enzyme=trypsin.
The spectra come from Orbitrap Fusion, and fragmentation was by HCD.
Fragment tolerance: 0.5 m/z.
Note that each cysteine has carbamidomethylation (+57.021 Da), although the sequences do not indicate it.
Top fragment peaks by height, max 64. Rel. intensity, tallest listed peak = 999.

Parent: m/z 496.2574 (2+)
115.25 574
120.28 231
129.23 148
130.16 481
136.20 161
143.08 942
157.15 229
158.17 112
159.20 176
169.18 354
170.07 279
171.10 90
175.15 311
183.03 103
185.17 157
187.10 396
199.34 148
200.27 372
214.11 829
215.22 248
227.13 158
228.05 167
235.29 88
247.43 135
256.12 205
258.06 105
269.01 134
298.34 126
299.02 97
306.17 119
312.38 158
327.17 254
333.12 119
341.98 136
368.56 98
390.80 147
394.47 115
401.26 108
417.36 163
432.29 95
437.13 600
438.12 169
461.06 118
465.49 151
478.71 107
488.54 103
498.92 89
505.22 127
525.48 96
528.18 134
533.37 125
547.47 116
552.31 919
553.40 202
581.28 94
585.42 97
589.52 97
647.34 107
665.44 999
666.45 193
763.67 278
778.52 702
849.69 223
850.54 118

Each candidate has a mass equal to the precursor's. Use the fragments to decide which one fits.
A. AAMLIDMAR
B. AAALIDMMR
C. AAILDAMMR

AAALIDMMR, choice B. b and y ions with a match: 4 for A, 12 for B and 9 for C.

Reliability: 0.99
Peak labels: y1 = 175.15, y2 = 306.17, y3 = 437.13, y4 = 552.31, y5 = 665.44, y6 = 778.52, b2 = 143.08, b3 = 214.11, b4 = 327.17, y1-H2O = 157.15, y5-H2O = 647.34, a2 = 115.25, y3 isotope = 438.12, y4 isotope = 553.40, y5 isotope = 666.45